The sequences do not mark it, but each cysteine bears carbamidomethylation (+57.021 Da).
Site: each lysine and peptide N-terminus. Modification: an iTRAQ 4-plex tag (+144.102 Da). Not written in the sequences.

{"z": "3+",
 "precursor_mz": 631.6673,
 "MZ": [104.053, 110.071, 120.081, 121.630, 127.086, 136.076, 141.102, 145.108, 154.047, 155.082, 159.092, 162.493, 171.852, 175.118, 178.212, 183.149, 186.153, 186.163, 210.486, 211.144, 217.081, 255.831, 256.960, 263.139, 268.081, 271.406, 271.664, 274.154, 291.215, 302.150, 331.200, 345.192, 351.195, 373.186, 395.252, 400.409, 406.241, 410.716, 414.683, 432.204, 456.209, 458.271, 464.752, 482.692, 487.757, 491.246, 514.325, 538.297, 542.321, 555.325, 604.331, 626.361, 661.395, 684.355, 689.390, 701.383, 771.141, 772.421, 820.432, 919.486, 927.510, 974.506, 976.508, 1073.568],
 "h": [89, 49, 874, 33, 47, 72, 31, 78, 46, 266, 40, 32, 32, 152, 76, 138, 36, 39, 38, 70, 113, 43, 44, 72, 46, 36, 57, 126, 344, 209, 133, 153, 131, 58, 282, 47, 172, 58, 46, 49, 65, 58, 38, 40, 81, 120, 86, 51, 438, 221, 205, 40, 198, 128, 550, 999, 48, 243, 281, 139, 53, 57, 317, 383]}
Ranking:
1) LHFFMPGFAPLTARGS | 99%
Modified residues: only the fixed ones | Precursor mass error: -4.7 ppm | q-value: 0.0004
What each peak is:
701.383 y7
120.081 imm. F
689.390 b4
542.321 b3
1073.568 y11
976.508 y10
395.252 b2
820.432 b5
155.082 int PG
772.421 y8
302.150 y3-NH3
604.331 y6
661.395 a4
345.192 b4++
919.486 y9
183.149 int PL-CO
351.195 y7++
684.355 y7-NH3
491.246 y5
104.053 imm. M
514.325 a3
487.757 b7++
145.108 intact tag
211.144 int PL
373.186 y4-NH3
410.716 b5++
974.506 b7
271.664 b3++
110.071 imm. H
432.204 int HFF
127.086 int PG-CO

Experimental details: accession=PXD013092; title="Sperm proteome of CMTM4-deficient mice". Taxonomy: Mus musculus. Experimental condition: material: sperm; itraq mix: Cmtm4 knockout and wild type. Digestion enzyme: trypsin. The peptides were measured on Q Exactive.